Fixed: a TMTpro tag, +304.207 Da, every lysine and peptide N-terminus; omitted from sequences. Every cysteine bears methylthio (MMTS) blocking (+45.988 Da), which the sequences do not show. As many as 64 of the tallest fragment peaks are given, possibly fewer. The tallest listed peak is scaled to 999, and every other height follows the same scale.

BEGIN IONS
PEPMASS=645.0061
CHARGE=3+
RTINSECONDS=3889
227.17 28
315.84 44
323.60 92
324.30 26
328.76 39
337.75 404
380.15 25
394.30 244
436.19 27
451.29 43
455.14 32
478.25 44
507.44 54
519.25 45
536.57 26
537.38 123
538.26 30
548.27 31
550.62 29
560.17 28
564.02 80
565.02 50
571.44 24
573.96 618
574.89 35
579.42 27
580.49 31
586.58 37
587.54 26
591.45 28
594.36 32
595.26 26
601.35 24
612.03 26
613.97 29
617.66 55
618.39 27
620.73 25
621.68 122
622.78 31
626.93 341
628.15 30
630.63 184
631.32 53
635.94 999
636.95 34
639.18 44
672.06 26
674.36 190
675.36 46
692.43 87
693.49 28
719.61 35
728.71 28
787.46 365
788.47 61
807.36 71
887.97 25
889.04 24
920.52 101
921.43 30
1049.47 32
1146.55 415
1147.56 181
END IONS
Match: MTHLPELDTLSSER - firm, 99%
Modified residues: only the fixed ones; Error: +0.9 ppm; Intensity explained: 56%; Source protein: Protein transport protein Sec24B (SEC24B, O95487); Taxon: Homo sapiens; Order not shown by the fragments: S11-R14
Peak annotations: y10++ 573.96; y10 1146.55; b3++ 337.75; b4 787.46; b4++ 394.30; b3 674.36; y11++ 630.63; y10 13C 1147.56; b2 537.38; b8++ or y11-H2O++ 621.68; y8 920.52; y6 692.43; b7++ 564.02; y7 807.36; b4 13C 788.47; y4 478.25; y9 1049.47; b2 13C 538.26; y8 13C 921.43; y6 13C 693.49; y5 591.45; b1 436.19; b9++ 672.06

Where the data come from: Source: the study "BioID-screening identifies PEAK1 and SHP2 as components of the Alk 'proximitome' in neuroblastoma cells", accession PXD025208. The sample under study is from Homo sapiens. The sample: strain: neuroblastoma cell line expressing inducible ALK-BirA*; material: cells; extract: streptavidin pull-down of biotinylated proteins. Protein digestion was performed with trypsin. The instrument was Orbitrap Fusion Lumos, and the fragmentation method was CID. The fragment scans are low resolution (about ±0.5 m/z).